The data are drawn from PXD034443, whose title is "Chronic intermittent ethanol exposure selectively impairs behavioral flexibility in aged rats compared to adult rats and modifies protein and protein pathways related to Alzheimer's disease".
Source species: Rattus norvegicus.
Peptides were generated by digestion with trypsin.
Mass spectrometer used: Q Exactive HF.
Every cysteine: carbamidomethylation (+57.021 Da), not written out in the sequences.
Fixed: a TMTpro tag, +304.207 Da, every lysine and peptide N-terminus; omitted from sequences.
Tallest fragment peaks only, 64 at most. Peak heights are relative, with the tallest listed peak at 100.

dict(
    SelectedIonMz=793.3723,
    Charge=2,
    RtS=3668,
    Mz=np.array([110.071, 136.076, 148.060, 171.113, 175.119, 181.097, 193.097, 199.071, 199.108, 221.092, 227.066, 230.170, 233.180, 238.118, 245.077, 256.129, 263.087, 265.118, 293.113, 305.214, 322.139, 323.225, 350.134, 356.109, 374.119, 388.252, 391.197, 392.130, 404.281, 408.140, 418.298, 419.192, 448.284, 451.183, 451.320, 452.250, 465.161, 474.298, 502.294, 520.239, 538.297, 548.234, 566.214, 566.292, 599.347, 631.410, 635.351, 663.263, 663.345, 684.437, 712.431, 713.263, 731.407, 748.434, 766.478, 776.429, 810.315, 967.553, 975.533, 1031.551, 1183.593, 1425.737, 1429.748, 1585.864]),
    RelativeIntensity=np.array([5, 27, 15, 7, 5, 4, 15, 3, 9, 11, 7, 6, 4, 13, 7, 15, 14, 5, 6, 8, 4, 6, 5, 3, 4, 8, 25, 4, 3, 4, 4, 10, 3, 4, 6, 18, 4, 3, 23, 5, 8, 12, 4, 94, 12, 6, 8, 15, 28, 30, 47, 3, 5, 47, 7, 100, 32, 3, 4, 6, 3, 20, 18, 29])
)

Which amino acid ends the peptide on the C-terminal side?
Residue: glutamate (E).

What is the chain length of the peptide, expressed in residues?
Peptide length = 11 residues.

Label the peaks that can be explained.
136.076,Imm-Y
148.060,y1
171.113,int(PT-CO)
181.097,int(PT-H2O)
193.097,int(GY-CO)
199.108,int(PT)
221.092,int(GY)
238.118,int(PTG-H2O)
245.077,y2-H2O
256.129,int(PTG)
263.087,y2
265.118,int(YE-CO)
293.113,int(YE)
305.214,tag ion
322.139,int(TGY)
350.134,int(GYE)
374.119,y3-H2O
392.130,y3
408.140,int(YED)
419.192,int(PTGY)
451.183,int(TGYE)
452.250,b1
465.161,int(GYED)
502.294,b2-CH4SO
538.297,a2
548.234,int(PTGYE)
566.292,b2
599.347,b3-CH4SO
635.351,a3
663.263,int(PTGYED)
663.345,b3
712.431,b4-CH4SO
713.263,y6
748.434,a4
776.429,b4
810.315,y7
967.553,b7-CH4SO
1031.551,b7

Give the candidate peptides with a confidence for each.
M[Oxidation]NPLPTGYEDE, probability 99%

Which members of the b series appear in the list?
b1, b2, b3, b4 and b7.

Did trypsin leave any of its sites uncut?
Count: 0.

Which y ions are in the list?
y1, y2, y3, y6 and y7.

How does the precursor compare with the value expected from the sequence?
The mass error is -0.1 ppm, as the calculated m/z is 793.3724.